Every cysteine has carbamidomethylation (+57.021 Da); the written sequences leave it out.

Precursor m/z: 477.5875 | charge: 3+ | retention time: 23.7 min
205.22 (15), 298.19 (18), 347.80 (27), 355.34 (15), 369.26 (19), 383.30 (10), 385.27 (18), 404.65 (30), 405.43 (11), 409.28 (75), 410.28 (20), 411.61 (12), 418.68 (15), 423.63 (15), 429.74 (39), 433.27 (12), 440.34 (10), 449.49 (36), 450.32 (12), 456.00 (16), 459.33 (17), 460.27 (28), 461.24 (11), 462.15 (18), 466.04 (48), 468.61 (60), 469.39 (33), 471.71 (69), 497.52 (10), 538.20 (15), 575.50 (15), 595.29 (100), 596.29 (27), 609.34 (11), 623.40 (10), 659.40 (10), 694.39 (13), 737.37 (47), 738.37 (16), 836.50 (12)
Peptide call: GSHTLLGAVGEPHR, probability 99%
Intensity explained: 64%
Bond coverage: 8 of 13
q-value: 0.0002
Neutral mass: 1429.741 Da
Peptide ends: one end was not made by the enzyme
What each peak is: y5 595.29, y3 409.28, precursor-H2O 3+ 471.71, y9 2+ 468.61, b8 737.37, y12 3+ 429.74, y6 2+ 347.80, y5 iso1 596.29, y3 iso1 410.28, b8 2+ 369.26, y5 2+ 298.19, b8 iso1 738.37, y3 2+ 205.22, b9 2+ 418.68, y4 538.20, y11 2+ 575.50, y6 694.39, b9 836.50, y8 2+ 411.61, b6 609.34, y7 2+ or b4 383.30

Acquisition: Experimental condition: run type: standard; material: synthetic tryptic peptide pool. Instrument: Orbitrap Fusion ETD (fragmentation by CID). Fragment m/z values are accurate only to about 0.5. The sample consists of synthetic peptides.